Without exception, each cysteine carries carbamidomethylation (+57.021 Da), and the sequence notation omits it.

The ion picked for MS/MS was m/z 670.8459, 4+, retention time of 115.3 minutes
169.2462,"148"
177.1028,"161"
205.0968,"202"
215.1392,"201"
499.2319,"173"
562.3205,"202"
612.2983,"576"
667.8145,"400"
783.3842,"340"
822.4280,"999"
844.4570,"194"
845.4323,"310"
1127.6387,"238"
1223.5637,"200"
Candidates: {"FGLNIDRWLTIQSGEQPYKMAGR": "60%"}
Observed mass: 2679.354 Da
Interpreted peaks: 177.10 is a2+, 205.10 is b2+, 215.14 is internal LT, 562.32 is y5+, 612.30 is y11++, 667.81 is y12-NH3++, 783.38 is y14++, 822.43 is y7+, 1223.56 is y11+

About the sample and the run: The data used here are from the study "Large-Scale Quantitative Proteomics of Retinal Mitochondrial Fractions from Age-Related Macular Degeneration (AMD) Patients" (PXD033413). The sample was sourced from Homo sapiens. Conditions of this sample: material: retinal pigment epithelium, organelle-enriched fraction; clinical group: no AMD (Minnesota Grading System stage 1). The proteins had been digested by trypsin. Measured on Orbitrap Fusion Lumos.